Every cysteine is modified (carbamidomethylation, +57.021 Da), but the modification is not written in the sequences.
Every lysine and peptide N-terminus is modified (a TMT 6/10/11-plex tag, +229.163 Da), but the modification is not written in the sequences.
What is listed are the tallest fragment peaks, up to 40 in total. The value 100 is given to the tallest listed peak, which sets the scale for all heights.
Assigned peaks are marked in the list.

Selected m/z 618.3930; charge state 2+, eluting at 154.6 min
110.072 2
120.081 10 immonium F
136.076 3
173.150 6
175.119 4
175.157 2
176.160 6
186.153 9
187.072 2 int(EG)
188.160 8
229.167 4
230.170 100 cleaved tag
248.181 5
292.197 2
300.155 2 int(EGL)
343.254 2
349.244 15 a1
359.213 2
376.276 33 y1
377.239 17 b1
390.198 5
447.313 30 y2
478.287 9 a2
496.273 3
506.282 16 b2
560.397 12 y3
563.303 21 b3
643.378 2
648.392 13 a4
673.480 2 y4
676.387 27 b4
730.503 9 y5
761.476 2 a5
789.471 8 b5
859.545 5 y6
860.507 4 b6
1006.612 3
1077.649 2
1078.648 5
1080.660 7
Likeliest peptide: FEGLIAK (99%)
Theoretical neutral mass: 1234.7691 Da | Mass error: +1.9 ppm | Share of listed intensity explained: 81% | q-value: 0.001 | Species: Emiliania huxleyi | Measured neutral mass: 1234.771 Da

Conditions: The sample is from Emiliania huxleyi. Digest: trypsin. Fragment spectra were generated by HCD and measured on Q Exactive HF.